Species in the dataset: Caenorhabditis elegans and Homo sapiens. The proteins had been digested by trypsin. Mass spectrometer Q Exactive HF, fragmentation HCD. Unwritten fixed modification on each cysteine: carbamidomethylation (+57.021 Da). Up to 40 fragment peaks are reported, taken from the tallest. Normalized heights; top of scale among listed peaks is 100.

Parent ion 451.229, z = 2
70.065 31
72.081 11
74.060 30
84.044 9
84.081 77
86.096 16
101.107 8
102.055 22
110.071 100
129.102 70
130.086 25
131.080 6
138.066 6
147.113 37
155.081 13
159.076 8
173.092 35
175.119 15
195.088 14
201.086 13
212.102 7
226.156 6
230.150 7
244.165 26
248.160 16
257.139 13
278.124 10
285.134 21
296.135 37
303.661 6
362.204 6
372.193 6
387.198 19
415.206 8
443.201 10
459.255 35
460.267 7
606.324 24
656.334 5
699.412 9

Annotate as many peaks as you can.
147.113 [y1 +K] | 248.160 [y2 +T] | 362.204 [y3 +N] | 459.255 [y4 +P] | 606.324 [y5 +F] | 372.193 [y6++ +H] | 159.076 [b2 +TG] | 296.135 [b3 +H] | 443.201 [b4 +F] | 129.102 [y1-H2O] | 130.086 [y1-NH3] | 230.150 [y2-H2O] | 278.124 [b3-H2O] | 74.060 [a1] | 131.080 [a2] | 415.206 [a4] | 195.088 [int GH] | 212.102 [int PN] | 257.139 [int HF-CO] | 285.134 [int HF] | 70.065 [imm P] | 84.081 [imm K-NH3] | 101.107 [imm K] | 110.071 [imm H]

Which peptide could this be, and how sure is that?
TGHFPNTK - secure

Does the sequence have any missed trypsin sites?
Missed cleavages: none.

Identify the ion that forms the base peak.
m/z 110.071: imm H, the immonium ion of histidine.